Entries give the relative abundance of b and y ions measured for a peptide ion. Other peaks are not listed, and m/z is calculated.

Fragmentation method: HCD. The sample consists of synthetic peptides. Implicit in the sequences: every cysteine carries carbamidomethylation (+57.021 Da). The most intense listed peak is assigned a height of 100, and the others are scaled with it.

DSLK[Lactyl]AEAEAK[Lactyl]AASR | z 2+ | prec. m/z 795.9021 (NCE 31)
175.119 | 100 <y1>
203.066 | 14 <b2>
262.151 | 34 <y2>
316.150 | 21 <b3>
404.225 | 41 <y4>
458.717 | 9 <b8++>
516.266 | 23 <b4>
538.273 | 16 <y10++>
587.304 | 20 <b5>
604.341 | 11 <y5>
638.331 | 26 <y11++>
675.378 | 47 <y6>
694.873 | 7 <y12++>
804.421 | 49 <y7>
875.458 | 66 <y8>
987.463 | 1 <b9>
1004.501 | 77 <y9>
1075.538 | 93 <y10>
1187.579 | 7 <b10>
1275.654 | 29 <y11>

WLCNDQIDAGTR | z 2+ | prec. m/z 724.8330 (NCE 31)
175.119 | 18 <y1>
276.167 | 5 <y2>
300.171 | 34 <b2>
333.188 | 23 <y3>
404.225 | 68 <y4>
438.215 | 1 <y8++>
460.201 | 12 <b3>
519.252 | 54 <y5>
574.244 | 1 <b4>
575.251 | 15 <y10++>
631.793 | 4 <y11++>
632.336 | 31 <y6>
689.271 | 4 <b5>
760.395 | 40 <y7>
817.330 | 1 <b6>
875.422 | 31 <y8>
930.414 | 1 <b7>
989.465 | 46 <y9>
1149.495 | 100 <y10>
1262.579 | 21 <y11>

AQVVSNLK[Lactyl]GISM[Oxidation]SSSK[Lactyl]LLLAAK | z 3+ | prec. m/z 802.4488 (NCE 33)
147.113 | 56 <y1>
200.103 | 100 <b2>
218.150 | 23 <y2>
289.187 | 47 <y3>
299.171 | 59 <b3>
398.240 | 9 <b4>
402.271 | 39 <y4>
485.272 | 8 <b5>
515.355 | 15 <y5>
628.439 | 26 <y6>
712.399 | 19 <b7>
828.555 | 13 <y7>
912.515 | 9 <b8>
915.587 | 31 <y8>
1002.619 | 30 <y9>
1089.651 | 55 <y10>
1236.687 | 8 <y11>
1323.719 | 44 <y12>
1493.824 | 12 <y14>

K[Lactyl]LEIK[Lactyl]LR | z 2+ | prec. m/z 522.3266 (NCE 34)
175.119 | 18 <y1>
288.203 | 6 <y2>
314.207 | 13 <b2>
443.250 | 14 <b3>
488.319 | 15 <y3>
556.334 | 2 <b4>
601.403 | 27 <y4>
730.446 | 100 <y5>
843.530 | 36 <y6>

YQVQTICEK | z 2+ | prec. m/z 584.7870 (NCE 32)
147.113 | 17 <y1>
276.155 | 5 <y2>
292.129 | 100 <b2>
391.198 | 11 <b3>
436.186 | 49 <y3>
439.226 | 1 <y7++>
519.256 | 3 <b4>
549.270 | 23 <y4>
620.304 | 1 <b5>
650.318 | 34 <y5>
733.388 | 1 <b6>
778.376 | 38 <y6>
877.445 | 94 <y7>
893.419 | 1 <b7>
1005.503 | 5 <y8>

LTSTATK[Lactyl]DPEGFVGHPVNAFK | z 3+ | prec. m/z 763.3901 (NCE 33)
147.113 | 23 <y1>
183.113 | 2 <y3++>
215.139 | 35 <b2>
240.134 | 3 <y4++>
294.181 | 17 <y2>
302.171 | 18 <b3>
365.218 | 7 <y3>
406.724 | 3 <y7++>
474.256 | 4 <b5>
479.261 | 20 <y4>
484.769 | 4 <y9++>
578.330 | 39 <y5>
586.814 | 14 <y11++>
651.336 | 9 <y12++>
675.382 | 100 <y6>
699.862 | 86 <y13++>
757.375 | 35 <y14++>
812.441 | 13 <y7>
857.433 | 18 <y15++>
869.463 | 61 <y8>
907.957 | 17 <y16++>
943.476 | 13 <y17++>
968.531 | 33 <y9>
994.000 | 3 <y18++>
1037.516 | 8 <y19++>
1115.600 | 13 <y10>
1172.621 | 38 <y11>
1301.664 | 9 <y12>
1398.716 | 95 <y13>
1513.743 | 28 <y14>

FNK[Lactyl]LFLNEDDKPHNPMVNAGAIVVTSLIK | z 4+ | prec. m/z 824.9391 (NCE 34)
147.113 | 30 <y1>
260.197 | 25 <y2>
262.119 | 9 <b2>
373.281 | 10 <y3>
460.313 | 16 <y4>
462.235 | 87 <b3>
561.361 | 43 <y5>
575.319 | 24 <b4>
660.429 | 93 <y6>
722.387 | 20 <b5>
759.497 | 100 <y7>
766.372 | 11 <b19+++>
835.471 | 9 <b6>
872.582 | 36 <y8>
892.934 | 22 <b14++>
943.619 | 13 <y9>
949.514 | 7 <b7>
1000.640 | 22 <y10>
1006.980 | 15 <b16++>
1050.560 | 10 <y28+++>
1056.515 | 15 <b17++>
1071.677 | 9 <y11>
1113.536 | 27 <b18++>
1177.565 | 19 <b20++>
1185.720 | 12 <y12>
1213.084 | 35 <b21++>
1784.860 | 7 <b14>

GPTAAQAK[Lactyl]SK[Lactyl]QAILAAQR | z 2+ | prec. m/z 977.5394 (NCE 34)
155.081 | 10 <b2>
175.119 | 23 <y1>
256.129 | 16 <b3>
303.178 | 12 <y2>
327.166 | 14 <b4>
374.215 | 22 <y3>
398.203 | 18 <b5>
445.252 | 36 <y4>
526.262 | 8 <b6>
558.336 | 44 <y5>
597.299 | 9 <b7>
671.420 | 20 <y6>
742.457 | 30 <y7>
797.415 | 5 <b8>
870.516 | 31 <y8>
1070.632 | 28 <y9>
1084.563 | 4 <b10>
1157.664 | 100 <y10>
1357.780 | 66 <y11>
1428.817 | 93 <y12>
1556.875 | 43 <y13>
1627.913 | 26 <y14>
1698.950 | 6 <y15>
1799.997 | 6 <y16>

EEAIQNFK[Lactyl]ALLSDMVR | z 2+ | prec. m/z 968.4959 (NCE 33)
175.119 | 29 <y1>
259.092 | 45 <b2>
274.187 | 7 <y2>
330.130 | 71 <b3>
405.228 | 53 <y3>
443.214 | 8 <b4>
520.255 | 14 <y4>
552.808 | 2 <y9++>
571.272 | 3 <b5>
607.287 | 52 <y5>
685.315 | 2 <b6>
720.371 | 55 <y6>
832.384 | 3 <b7>
833.455 | 54 <y7>
904.492 | 100 <y8>
1032.500 | 1 <b8>
1103.537 | 1 <b9>
1104.608 | 87 <y9>
1216.621 | 1 <b10>
1251.677 | 57 <y10>
1365.719 | 82 <y11>
1493.778 | 62 <y12>
1606.862 | 6 <y13>
1677.899 | 3 <y14>

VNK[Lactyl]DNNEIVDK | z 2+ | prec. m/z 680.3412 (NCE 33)
147.113 | 78 <y1>
214.119 | 85 <b2>
262.140 | 74 <y2>
361.208 | 75 <y3>
414.235 | 26 <b3>
474.292 | 16 <y4>
529.262 | 25 <b4>
573.786 | 13 <y9++>
831.421 | 52 <y7>
946.448 | 100 <y8>
999.474 | 25 <b8>
1146.564 | 49 <y9>

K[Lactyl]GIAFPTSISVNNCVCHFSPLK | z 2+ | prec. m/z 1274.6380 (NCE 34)
147.113 | 9 <y1>
258.145 | 49 <b2>
260.197 | 6 <y2>
357.250 | 18 <y3>
371.229 | 100 <b3>
442.266 | 29 <b4>
444.282 | 12 <y4>
589.334 | 10 <b5>
591.350 | 6 <y5>
728.409 | 10 <y6>
1261.582 | 6 <y10>
1375.625 | 5 <y11>

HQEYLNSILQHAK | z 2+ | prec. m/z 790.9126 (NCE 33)
147.113 | 37 <y1>
218.150 | 25 <y2>
266.125 | 100 <b2>
355.209 | 78 <y3>
395.167 | 28 <b3>
483.267 | 26 <y4>
558.231 | 26 <b4>
596.352 | 35 <y5>
671.315 | 13 <b5>
682.341 | 22 <b11++>
717.860 | 19 <b12++>
785.358 | 25 <b6>
796.468 | 22 <y7>
872.390 | 22 <b7>
910.510 | 38 <y8>
985.474 | 28 <b8>
1023.595 | 42 <y9>
1098.558 | 35 <b9>
1186.658 | 43 <y10>
1226.616 | 49 <b10>
1315.700 | 65 <y11>
1443.759 | 25 <y12>

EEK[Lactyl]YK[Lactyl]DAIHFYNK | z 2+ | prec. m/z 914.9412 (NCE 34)
147.113 | 37 <y1>
259.092 | 10 <b2>
261.156 | 69 <y2>
424.219 | 71 <y3>
459.209 | 100 <b3>
571.287 | 71 <y4>
604.309 | 6 <y9++>
685.841 | 9 <y10++>
708.346 | 96 <y5>
785.899 | 8 <y11++>
821.430 | 23 <y6>
1007.495 | 72 <y8>
1121.536 | 6 <b8>
1207.611 | 73 <y9>
1258.595 | 9 <b9>
1370.674 | 71 <y10>
1570.790 | 10 <y11>